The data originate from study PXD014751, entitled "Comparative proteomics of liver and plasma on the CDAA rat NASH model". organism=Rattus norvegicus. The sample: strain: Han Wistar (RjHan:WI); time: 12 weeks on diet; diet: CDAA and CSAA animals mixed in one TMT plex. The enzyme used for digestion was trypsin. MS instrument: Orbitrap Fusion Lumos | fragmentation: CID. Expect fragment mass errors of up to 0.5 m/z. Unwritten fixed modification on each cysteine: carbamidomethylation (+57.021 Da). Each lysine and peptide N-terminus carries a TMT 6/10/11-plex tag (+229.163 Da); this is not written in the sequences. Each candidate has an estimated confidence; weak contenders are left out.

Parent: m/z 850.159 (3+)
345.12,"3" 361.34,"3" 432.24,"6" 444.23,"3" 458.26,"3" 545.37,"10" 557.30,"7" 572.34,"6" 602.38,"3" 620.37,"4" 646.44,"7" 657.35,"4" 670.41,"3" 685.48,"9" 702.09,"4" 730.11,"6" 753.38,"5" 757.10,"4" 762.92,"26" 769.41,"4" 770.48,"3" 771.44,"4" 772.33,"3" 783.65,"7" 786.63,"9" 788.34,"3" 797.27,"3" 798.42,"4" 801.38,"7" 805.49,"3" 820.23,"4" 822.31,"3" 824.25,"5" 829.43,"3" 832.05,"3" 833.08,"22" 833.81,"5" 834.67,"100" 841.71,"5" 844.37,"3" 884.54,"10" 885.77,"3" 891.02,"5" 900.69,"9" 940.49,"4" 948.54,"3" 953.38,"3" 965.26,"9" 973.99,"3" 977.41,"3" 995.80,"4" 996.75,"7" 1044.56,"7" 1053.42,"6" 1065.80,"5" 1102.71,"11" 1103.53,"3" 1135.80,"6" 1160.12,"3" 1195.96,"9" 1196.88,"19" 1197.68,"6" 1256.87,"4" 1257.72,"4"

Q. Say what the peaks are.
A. {"620.37": "y3", "977.41": "y6", "833.08": "y10^2", "996.75": "y13^2", "1102.71": "y15^2", "345.12": "b1", "444.23": "b2", "557.30": "b3", "670.41": "b4", "769.41": "b5", "884.54": "b6", "1044.56": "b7", "786.63": "b10^2", "900.69": "b12^2", "965.26": "b13^2", "762.92": "b14^3"}

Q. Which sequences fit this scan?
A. DVIIVDCGKIEVEKPF
Probability: 99%
Other candidates: none in contention

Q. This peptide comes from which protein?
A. Peptidyl-prolyl cis-trans isomerase B (Ppib, P24368), residues 196 to 211.

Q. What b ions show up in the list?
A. b1, b2, b3, b4, b5, b6, b7, b10, b12, b13 and b14.

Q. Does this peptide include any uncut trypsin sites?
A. Missed cleavage count: 1; located after K9.